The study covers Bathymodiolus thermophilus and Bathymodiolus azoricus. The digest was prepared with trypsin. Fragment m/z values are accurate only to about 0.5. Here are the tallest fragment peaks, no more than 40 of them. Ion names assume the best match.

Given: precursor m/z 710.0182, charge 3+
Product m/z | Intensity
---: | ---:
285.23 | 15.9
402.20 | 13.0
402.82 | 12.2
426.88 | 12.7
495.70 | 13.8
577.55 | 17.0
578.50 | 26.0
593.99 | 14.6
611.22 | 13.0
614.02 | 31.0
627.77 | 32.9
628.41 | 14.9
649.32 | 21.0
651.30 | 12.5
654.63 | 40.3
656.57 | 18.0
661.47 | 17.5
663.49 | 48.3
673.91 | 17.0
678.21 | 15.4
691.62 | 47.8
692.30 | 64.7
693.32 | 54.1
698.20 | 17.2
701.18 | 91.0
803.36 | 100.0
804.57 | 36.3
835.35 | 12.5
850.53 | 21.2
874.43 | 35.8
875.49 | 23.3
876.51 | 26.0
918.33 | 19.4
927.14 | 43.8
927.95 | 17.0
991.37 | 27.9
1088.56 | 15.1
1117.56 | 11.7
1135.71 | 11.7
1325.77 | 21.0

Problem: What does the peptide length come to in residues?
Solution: 19 residues long.

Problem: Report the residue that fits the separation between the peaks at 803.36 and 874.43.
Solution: gap=71.07; residue=alanine (A); residue mass=71.04

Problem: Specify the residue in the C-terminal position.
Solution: It is glutamate (E).

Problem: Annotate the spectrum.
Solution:
* 577.55 = y5
* 803.36 = y7
* 402.20 = y7^2
* 874.43 = y8
* 1088.56 = y10
* 578.50 = b10^2
* 627.77 = b11^2
* 1325.77 = b12
* 663.49 = b12^2
* 876.51 = b16^2
* 927.14 = b17^2
* 991.37 = b18^2
* 654.63 = b12-H2O^2
* 661.47 = b18^3 or y18-H2O^3
* 875.49 = y8 iso1

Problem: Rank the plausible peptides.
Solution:
1. QLQEQKDAVDVAPEAETKE (0.99)

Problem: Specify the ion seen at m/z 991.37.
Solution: m/z 991.37 = b18^2; the first 18 residues (QLQEQKDAVDVAPEAETK), charge 2+.

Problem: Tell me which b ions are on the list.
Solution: b10, b11, b12, b16, b17 and b18.